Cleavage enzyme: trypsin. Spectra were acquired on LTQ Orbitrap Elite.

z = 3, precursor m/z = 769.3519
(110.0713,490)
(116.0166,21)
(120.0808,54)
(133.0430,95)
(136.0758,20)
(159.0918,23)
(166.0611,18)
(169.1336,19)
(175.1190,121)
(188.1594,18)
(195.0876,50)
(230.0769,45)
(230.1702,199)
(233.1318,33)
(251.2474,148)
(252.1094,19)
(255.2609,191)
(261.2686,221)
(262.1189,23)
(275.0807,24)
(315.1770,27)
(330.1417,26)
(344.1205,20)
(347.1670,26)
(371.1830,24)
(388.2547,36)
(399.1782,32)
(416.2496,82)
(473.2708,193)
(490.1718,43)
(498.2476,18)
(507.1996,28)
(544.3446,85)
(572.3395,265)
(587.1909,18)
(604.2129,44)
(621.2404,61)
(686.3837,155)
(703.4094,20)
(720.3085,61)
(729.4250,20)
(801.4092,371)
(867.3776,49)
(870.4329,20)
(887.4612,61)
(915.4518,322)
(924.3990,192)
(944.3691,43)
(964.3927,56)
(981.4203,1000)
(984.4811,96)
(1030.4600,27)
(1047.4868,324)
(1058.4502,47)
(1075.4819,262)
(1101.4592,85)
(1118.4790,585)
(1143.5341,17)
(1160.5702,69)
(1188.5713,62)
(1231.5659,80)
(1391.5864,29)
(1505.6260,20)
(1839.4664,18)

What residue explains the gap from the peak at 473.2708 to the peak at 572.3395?
Gap: 99.0687 | Match: valine (V) | Residue mass: 99.0684

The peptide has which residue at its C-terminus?
R, arginine.

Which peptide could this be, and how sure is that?
  [TMT6plex]-WGVNDNC[Carbamidomethyl]IHGGFVNC[Carbamidomethyl]GDR 99%

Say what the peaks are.
y9 981.4203, y10 1118.4790, immonium H 110.0713, b5 801.4092, a7 1047.4868, b6 915.4518, b3 572.3395, b7 1075.4819, cleaved tag 230.1702, b2 473.2708, y8 924.3990, b4 686.3837, y1 175.1190, immonium C(cam) 133.0430, y10-NH3 1101.4592, a3 544.3446, b1 416.2496, y11 1231.5659, a8 1160.5702, b8 1188.5713, a6 887.4612, y5 621.2404, y6 720.3085, y9-NH3 964.3927, immonium F 120.0808, int. HG 195.0876, y7 867.3776, b7-NH3 1058.4502, int. ND 230.0769, y5-NH3 604.2129, y4-NH3 490.1718, a1 388.2547, int. HGGF 399.1782, y12 1391.5864, y4 507.1996, y3 347.1670, y3-NH3 330.1417, int. NC[Carbamidomethyl] 275.0807, int. GGF 262.1189, immonium W 159.0918, int. NDN 344.1205, y13 1505.6260, int. HGG 252.1094

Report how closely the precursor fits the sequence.
Calc. m/z 769.3513, error +0.8 ppm.